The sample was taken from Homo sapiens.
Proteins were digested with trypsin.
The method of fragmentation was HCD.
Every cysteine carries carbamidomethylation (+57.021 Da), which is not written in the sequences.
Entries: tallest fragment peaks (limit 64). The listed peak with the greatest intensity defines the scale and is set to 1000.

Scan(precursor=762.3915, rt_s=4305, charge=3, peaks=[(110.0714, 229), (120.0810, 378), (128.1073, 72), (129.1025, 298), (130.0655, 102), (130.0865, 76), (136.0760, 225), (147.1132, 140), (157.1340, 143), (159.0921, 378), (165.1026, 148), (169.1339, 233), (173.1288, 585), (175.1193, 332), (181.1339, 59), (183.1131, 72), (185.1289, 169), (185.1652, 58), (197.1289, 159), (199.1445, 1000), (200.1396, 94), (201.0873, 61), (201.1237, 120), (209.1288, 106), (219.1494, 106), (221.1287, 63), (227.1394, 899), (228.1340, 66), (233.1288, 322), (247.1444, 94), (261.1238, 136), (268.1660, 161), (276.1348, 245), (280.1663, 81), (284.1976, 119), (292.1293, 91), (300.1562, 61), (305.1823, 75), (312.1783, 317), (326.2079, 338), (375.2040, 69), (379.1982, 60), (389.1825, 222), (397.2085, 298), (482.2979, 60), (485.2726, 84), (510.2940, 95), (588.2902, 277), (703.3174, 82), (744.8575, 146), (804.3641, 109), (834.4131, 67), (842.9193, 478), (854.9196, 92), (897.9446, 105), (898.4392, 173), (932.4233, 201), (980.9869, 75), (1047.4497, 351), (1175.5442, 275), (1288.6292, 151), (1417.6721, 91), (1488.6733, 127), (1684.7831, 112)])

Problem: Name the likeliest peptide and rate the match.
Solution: (+42.01)-ALVFQPVAELKDQTDFEHR (confidence 99%)

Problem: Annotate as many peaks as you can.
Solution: {"110.07": "imm(H)", "120.08": "imm(F)", "169.13": "internal PV-28", "175.12": "y(1)", "197.13": "internal PV", "199.14": "a(2)", "201.09": "internal AE", "209.13": "b(2)-18", "219.15": "internal VF-28", "227.14": "b(2)", "247.14": "internal VF", "268.17": "internal PVA", "276.13": "internal FQ", "300.16": "internal VAE", "312.18": "y(2)", "326.21": "b(3)", "375.20": "internal VFQ", "397.21": "internal PVAE", "485.27": "internal LKDQ", "510.29": "internal PVAEL", "588.29": "y(4)", "703.32": "y(5)", "744.86": "y(12)^2", "804.36": "y(6)", "834.41": "y(14)-17^2", "842.92": "y(14)^2", "897.94": "y(15)-18^2", "898.44": "y(15)-17^2", "932.42": "y(7)", "1047.45": "y(8)", "1175.54": "y(9)", "1288.63": "y(10)", "1417.67": "y(11)"}

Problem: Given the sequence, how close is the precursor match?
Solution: The theoretical value, m/z 762.3902, yields a relative error of +1.7 ppm.